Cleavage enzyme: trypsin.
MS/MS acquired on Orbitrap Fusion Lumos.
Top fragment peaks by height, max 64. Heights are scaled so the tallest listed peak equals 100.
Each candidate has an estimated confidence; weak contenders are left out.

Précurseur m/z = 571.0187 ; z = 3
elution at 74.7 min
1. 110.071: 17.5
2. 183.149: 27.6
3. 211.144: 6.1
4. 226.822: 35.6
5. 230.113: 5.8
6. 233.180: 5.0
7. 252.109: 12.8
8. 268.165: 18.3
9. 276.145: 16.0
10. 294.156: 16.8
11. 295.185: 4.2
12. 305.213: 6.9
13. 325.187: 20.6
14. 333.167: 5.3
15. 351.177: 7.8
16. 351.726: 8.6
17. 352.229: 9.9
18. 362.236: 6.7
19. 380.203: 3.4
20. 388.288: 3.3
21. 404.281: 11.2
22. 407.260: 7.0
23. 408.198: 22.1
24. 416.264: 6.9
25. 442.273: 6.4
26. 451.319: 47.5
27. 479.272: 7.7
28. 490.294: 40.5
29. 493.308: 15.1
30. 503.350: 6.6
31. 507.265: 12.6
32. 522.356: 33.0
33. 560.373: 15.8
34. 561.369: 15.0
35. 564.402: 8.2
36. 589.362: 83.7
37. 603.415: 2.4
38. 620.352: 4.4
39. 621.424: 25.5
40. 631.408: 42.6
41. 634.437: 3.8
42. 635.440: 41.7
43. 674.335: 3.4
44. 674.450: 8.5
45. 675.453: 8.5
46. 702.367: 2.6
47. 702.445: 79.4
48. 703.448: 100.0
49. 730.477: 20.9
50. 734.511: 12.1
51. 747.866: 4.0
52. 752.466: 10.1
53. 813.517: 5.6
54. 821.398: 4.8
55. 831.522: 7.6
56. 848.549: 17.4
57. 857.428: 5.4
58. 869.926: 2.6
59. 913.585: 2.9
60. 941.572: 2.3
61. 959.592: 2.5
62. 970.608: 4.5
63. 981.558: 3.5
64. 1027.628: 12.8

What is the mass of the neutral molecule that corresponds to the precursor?
Applying (m/z − 1.00728) × 3 yields 1710.034 Da.

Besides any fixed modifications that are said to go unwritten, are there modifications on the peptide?
Yes. Mods: a TMTpro tag on the N-terminus and a TMTpro tag on K11.

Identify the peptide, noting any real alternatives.
(tmtpro)-VVGAVTQMGLK(tmtpro)
Est. probability: 0.99
Runners-up: none close

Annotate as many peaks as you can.
305.213 -> whole tag, 404.281 -> b1, 451.319 -> y1, 503.350 -> b2, 560.373 -> b3, 564.402 -> y2, 603.415 -> y3-18, 621.424 -> y3, 631.408 -> b4, 730.477 -> b5, 752.466 -> y4, 813.517 -> b6-18, 831.522 -> b6, 941.572 -> b7-18